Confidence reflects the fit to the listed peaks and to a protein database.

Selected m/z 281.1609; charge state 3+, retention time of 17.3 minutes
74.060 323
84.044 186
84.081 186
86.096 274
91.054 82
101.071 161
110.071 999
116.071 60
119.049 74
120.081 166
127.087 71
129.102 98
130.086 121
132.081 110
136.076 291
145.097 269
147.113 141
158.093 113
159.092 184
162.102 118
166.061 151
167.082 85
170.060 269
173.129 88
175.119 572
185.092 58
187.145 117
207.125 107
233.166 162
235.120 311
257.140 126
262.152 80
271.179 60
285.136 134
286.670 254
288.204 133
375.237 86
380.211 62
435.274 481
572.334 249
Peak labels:
110.071 → imm(H)
175.119 → y1
435.274 → y3
74.060 → a1
235.120 → int. PH
86.096 → imm(L/I)
145.097 → a2
286.670 → y4 2+
572.334 → y4
120.081 → imm(F)
285.136 → int. HF
288.204 → y2
257.140 → int. HF-CO
158.093 → y1-NH3
207.125 → int. PH-CO
271.179 → y2-NH3
First choice: TAPHFIR
Estimated confidence: very strong, 99%
Modifications: none
Molecular formula: C39H60N12O9
Mass error: +0.3 ppm
Explained intensity: 60%
Bonds covered: 4 of 6
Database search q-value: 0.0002
Protein match: Myosin F (TGME49_278870, A0A125YRU2)
Residues: 714-720
Taxon: Toxoplasma gondii
Observed mass: 840.461 Da
Residues whose order the peaks leave open: T1-P3

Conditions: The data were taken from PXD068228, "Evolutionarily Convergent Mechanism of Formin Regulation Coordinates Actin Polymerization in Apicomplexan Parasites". Source species: Toxoplasma gondii ME49. The sample: strain: ME49; extract: in-gel tryptic digest. The proteins underwent trypsin digestion. Note that the instrument was Orbitrap Eclipse.